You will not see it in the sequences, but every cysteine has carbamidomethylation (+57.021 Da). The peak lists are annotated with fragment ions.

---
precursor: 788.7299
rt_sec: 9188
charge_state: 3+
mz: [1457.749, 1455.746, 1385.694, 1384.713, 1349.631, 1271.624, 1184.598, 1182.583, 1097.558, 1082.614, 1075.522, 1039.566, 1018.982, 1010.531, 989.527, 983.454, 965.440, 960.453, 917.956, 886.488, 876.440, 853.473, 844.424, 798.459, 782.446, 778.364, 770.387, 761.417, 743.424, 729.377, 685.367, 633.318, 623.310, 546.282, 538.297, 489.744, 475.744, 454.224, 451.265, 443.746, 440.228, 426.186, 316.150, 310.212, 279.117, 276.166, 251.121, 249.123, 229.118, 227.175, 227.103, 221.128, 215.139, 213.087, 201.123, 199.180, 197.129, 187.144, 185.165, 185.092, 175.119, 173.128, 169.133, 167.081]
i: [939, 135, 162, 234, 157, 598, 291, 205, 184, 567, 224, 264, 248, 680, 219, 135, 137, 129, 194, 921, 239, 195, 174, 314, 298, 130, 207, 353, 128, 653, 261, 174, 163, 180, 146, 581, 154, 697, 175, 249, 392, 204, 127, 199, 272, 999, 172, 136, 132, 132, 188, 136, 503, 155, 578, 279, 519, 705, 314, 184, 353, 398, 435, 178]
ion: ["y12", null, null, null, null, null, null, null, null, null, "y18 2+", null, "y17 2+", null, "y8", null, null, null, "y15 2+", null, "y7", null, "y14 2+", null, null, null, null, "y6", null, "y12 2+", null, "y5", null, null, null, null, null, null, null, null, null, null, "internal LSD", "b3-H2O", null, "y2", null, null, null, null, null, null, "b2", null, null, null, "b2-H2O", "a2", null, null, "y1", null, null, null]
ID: ITLSDFTEPEELLDKELDTR
ID confidence: confident
Precursor error: -2.8 ppm; Intensity explained: 34%; Bond coverage: 11 of 19; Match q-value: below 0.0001; Stretches of unproven order: I1-T2, S4-D5, T7-E8, P9-L12, E16-D18

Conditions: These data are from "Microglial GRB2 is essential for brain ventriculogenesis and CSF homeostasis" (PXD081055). Species of origin: Mus musculus. The sample: material: whole brain; genotype: microglia-specific Grb2 knockout (Cx3cr1-Cre Grb2 fl/fl); health: hydrocephalus. Proteins were proteolysed with trypsin. Setup: Q Exactive Plus, HCD.